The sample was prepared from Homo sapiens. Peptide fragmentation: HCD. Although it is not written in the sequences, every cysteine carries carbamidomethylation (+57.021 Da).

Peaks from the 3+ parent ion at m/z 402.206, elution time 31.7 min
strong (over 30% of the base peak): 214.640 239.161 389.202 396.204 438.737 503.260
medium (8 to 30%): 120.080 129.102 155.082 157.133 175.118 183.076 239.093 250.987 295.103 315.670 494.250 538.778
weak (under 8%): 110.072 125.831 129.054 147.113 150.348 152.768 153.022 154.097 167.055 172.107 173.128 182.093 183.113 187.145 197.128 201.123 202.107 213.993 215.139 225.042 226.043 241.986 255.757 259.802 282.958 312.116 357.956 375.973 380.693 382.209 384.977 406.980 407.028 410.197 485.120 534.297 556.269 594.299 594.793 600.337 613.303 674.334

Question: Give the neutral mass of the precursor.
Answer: 1203.596 Da, where the mass equals 3 times (m/z − 1.00728).

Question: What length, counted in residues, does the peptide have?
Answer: The peptide is 10 residues long.

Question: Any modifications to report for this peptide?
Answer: The answer is no.

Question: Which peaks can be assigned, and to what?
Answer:
| m/z | ion |
|---|---|
| 175.118 | y(1) +R |
| 214.640 | y(3)^2 +RP |
| 315.670 | y(5)^2 +SD |
| 389.202 | y(6)^2 +F |
| 438.737 | y(7)^2 +V |
| 503.260 | y(8)^2 +E |
| 538.778 | y(9)^2 +A |
| 613.303 | y(5)-NH3 |
| 380.693 | y(6)-NH3^2 |
| 494.250 | y(8)-H2O^2 |
| 182.093 | b(2)-H2O |
| 183.076 | b(2)-NH3 |
| 312.116 | b(3)-NH3 |
| 172.107 | a(2) |
| 396.204 | precursor-H2O^3 |
| 120.080 | Imm-F |
| 215.139 | y(3)^2+i |

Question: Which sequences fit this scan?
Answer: QAEVFSDRPR, probability 0.99

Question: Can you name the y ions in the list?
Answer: y1, y3, y5, y6, y7, y8 and y9.

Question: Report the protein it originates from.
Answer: Cytochrome P450 2U1 (CYP2U1, Q7Z449), residues 143 to 152.

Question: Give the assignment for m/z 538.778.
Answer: The identity of the m/z 538.778 peak is y(9)^2: the last 9 residues (AEVFSDRPR), charge 2+.